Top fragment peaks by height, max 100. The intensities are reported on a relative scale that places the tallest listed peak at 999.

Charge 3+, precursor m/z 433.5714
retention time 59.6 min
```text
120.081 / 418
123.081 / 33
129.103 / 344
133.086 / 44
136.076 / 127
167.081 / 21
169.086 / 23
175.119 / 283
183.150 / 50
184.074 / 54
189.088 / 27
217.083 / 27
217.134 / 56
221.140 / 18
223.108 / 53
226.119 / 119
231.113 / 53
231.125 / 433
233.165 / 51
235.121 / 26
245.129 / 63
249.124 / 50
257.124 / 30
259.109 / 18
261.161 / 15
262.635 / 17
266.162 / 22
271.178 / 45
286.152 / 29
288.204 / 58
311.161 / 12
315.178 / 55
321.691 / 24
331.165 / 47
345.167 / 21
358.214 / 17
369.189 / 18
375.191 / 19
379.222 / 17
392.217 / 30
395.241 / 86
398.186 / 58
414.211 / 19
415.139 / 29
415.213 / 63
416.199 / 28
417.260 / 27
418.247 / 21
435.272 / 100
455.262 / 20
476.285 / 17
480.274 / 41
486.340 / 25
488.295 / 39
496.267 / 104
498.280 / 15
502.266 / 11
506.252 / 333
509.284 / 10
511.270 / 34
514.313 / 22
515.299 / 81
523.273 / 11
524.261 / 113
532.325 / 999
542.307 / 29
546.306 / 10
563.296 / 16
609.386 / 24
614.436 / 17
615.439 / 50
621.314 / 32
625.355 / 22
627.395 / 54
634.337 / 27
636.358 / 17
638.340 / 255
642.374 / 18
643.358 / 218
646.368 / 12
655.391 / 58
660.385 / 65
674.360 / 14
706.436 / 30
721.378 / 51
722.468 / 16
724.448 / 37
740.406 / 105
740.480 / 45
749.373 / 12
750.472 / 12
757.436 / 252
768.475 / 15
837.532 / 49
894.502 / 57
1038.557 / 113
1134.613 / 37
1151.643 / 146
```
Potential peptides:
* EFKHPQPFLR (0.99)
Modified residues: none
Bonds covered: 7 of 9
Source protein: Bifunctional glutamate/proline--tRNA ligase (EPRS1, P07814)
Protein positions: 1154-1163
Measured neutral mass: 1297.692 Da
Order not shown by the fragments: E1-K3
Assignments: imm F 120.081 | y1+ 175.119 | int(PF-CO) 217.134 | int(PQ) 226.119 | int(FL-CO) 233.165 | int(HP) 235.121 | int(PF) 245.129 | a2+ 249.124 | b2-H2O+ 259.109 | int(FL) 261.161 | b4-H2O++ 262.635 | int(KH) 266.162 | y2-NH3+ 271.178 | y2+ 288.204 | b5-H2O++ 311.161 | int(PFL) 358.214 | b6-H2O++ 375.191 | y6++ 379.222 | y3-H2O+ 417.260 | y3-NH3+ 418.247 | y3+ 435.272 | b8++ 506.252 | y4-H2O+ 514.313 | y4-NH3+ 515.299 | b4-H2O+ 524.261 | y4+ 532.325 | b5-H2O+ 621.314 | y5-NH3+ 643.358 | y5+ 660.385 | y6-NH3+ 740.406 | b6-H2O+ 749.373 | y6+ 757.436 | y7+ 894.502

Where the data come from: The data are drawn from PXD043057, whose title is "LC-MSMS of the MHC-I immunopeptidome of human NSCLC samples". The material is from Homo sapiens. Sample conditions: material: lung tumor tissue; clinical group: non-small cell lung carcinoma; extract: MHC class I immunoprecipitation (W6/32), eluted peptides. Prep note: protease digestion skipped. Instrument of acquisition: orbitrap.